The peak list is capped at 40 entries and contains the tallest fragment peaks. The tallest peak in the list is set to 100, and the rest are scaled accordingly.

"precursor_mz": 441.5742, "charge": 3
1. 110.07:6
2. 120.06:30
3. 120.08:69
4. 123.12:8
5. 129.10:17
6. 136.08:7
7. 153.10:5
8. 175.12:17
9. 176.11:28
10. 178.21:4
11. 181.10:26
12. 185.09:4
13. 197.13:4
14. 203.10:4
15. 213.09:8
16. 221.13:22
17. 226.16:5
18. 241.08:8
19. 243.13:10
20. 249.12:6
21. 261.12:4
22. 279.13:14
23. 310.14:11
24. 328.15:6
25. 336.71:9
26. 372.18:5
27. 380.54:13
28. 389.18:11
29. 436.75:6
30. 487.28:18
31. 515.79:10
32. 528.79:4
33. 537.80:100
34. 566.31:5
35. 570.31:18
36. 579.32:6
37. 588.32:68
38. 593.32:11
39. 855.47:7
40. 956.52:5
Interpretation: FTTTAEREIVR
Match confidence: 99%
PTMs: none
Molecular formula: C57H95N17O19
Mass error: +1.3 ppm
Cleavages seen: 6 of 10
Assigned peaks: 120.08 immonium F, 175.12 y1, 185.09 internal TT-H2O, 203.10 internal TT, 221.13 a2, 243.13 internal EI, 249.12 b2, 336.71 y5²⁺, 436.75 y7²⁺, 487.28 y8²⁺, 528.79 y9-H2O²⁺, 537.80 y9²⁺, 579.32 y10-H2O²⁺, 588.32 y10²⁺, 855.47 y7-NH3, 956.52 y8-NH3

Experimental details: Organism of origin: Homo sapiens. Sample conditions: extract: HLA-I bound peptides (immunoprecipitation). Peptides analyzed as is, no protease digest. Acquisition: HCD on Orbitrap Fusion Lumos.